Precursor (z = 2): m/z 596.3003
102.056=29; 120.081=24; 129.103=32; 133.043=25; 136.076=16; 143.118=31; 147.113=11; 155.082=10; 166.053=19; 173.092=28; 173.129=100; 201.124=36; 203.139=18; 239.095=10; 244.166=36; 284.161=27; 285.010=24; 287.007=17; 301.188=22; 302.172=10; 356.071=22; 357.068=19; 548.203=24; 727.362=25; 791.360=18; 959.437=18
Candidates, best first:
#1 TVTVPTM[+15.9949]SDPK	99%
Modifications: oxidation on M7
Calculated mass: 1190.5853 Da
Error: +0.6 ppm
Share of listed intensity explained: 49%
Bonds covered: 5 of 10
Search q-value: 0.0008
Residues the ladder does not order: T1-V2, P5-D9
Fragment matches:
173.129	a2
201.124	b2
244.166	y2
129.103	y1-18
284.161	b3-18
727.362	y7-64
548.203	PTM[+15.9949]SD internal
791.360	y7
147.113	y1
302.172	b3

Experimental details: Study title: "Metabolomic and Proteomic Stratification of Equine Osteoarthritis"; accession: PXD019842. The sample was sourced from Equus caballus. Recorded for this sample: material: synovial fluid; extract: ProteoMiner depleted. Enzyme: trypsin. These spectra were measured on Q Exactive.